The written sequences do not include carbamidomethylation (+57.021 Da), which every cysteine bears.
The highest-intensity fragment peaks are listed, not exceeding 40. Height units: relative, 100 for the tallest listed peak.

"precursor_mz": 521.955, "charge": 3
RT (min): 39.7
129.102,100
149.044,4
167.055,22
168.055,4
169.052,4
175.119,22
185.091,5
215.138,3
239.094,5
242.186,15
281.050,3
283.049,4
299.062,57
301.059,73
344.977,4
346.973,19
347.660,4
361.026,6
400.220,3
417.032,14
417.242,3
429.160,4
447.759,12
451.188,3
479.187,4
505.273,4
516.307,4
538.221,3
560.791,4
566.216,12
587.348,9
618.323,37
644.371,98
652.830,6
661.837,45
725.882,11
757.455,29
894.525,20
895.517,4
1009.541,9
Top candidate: IKSPEDHIGAVLER (confidence 99%)
Mods: none
Calculated monoisotopic mass: 1562.8417 Da
Share of listed intensity explained: 47%
Backbone bonds with an ion: 11 of 13
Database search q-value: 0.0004
Protein: Nucleolar GTP-binding protein 2 (GNL2, Q13823)
Position in protein: 387-400
Organism: Homo sapiens
Peak assignments: 175.119 -> y1; 417.242 -> y3; 516.307 -> y4; 587.348 -> y5; 644.371 -> y6; 757.455 -> y7; 447.759 -> y8++; 1009.541 -> y9; 505.273 -> y9++; 618.323 -> y11++; 661.837 -> y12++; 725.882 -> y13++; 242.186 -> b2; 400.220 -> y3-NH3; 560.791 -> y10-H2O++; 652.830 -> y12-H2O++; 185.091 -> int SP; 429.160 -> int SPED; 479.187 -> int PEDH

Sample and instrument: organism=Homo sapiens. Recorded for this sample: strain: SK-N-AS; material: cell lysate; treatment: anti-V5 immunoprecipitation; time: 24 h after transfection; extract: V5 immunoprecipitate eluate; method: nanoLC C18, positive mode, DDA, Q Exactive. Digested with trypsin.